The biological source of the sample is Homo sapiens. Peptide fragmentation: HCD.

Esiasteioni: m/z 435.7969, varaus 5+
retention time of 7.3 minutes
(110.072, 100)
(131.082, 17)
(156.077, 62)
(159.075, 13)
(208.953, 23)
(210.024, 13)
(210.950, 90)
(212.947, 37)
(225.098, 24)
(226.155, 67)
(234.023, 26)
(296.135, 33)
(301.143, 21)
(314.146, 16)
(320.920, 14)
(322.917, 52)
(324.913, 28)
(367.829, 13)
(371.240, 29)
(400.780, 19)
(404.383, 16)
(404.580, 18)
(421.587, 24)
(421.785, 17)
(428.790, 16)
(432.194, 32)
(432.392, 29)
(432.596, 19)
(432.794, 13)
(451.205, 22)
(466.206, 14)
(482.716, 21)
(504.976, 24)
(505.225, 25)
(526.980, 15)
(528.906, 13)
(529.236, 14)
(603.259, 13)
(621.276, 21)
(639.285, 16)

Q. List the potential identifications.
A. ASHSAHSTHSAHSTHSTHSAH
ID confidence: secure

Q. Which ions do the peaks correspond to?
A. 156.077: y1 | 314.146: y3 | 451.205: y4 | 639.285: y6 | 482.716: y9^2 | 367.829: y10^3 | 466.206: y13^3 | 528.906: y15^3 | 421.587: y20^5 | 159.075: b2 | 296.135: b3 | 621.276: b18^3 | 131.082: a2 | 432.194: p-H2O^5 | 432.392: p-NH3^5 | 110.072: imm. H | 421.785: y20^5 M+1 | 432.596: p-NH3^5 M+1 | 432.794: p-NH3^5 M+2 | 529.236: y15^3 M+1